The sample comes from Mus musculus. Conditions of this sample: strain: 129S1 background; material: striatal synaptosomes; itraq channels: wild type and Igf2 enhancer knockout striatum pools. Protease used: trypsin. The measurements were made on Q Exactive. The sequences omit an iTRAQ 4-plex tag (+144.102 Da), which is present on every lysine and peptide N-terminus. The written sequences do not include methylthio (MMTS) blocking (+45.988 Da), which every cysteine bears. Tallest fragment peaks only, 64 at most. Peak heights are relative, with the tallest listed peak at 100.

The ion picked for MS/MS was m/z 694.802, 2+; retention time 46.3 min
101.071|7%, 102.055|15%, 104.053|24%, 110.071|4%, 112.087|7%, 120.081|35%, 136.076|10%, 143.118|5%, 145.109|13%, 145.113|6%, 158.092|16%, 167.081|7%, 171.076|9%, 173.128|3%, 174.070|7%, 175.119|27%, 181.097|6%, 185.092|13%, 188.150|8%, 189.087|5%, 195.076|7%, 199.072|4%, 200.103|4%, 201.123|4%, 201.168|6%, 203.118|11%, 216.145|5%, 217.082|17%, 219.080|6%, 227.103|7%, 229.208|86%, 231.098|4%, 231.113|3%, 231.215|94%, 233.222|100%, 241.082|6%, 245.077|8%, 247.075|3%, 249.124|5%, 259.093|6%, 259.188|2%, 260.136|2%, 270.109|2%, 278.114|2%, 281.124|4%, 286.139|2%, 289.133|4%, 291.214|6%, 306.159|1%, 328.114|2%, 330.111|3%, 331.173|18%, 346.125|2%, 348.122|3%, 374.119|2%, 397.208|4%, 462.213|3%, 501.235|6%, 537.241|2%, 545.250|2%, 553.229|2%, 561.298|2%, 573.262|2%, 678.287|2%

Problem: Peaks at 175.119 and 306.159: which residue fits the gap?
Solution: Difference 131.040, in line with methionine (M) (residue mass 131.040).

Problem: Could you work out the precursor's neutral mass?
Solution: 1387.589 Da [(m/z − 1.00728) × 2].

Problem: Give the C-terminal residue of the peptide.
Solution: R (arginine).

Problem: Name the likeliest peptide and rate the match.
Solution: ADMTDEEFMR (firm)

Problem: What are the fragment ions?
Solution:
* 175.119 = y1
* 306.159 = y2
* 216.145 = b1
* 331.173 = b2
* 462.213 = b3
* 678.287 = b5
* 158.092 = y1-NH3
* 289.133 = y2-NH3
* 545.250 = b4-H2O
* 188.150 = a1
* 328.114 = int(TDE-H2O)
* 330.111 = int(DMT-H2O)
* 346.125 = int(TDE)
* 348.122 = int(DMT)
* 374.119 = int(DEE)
* 102.055 = immonium E
* 104.053 = immonium M
* 112.087 = immonium R-NH3
* 120.081 = immonium F
* 145.109 = cleaved tag

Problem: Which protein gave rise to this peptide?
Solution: Protein bassoon (Bsn, O88737), residues 849 to 858.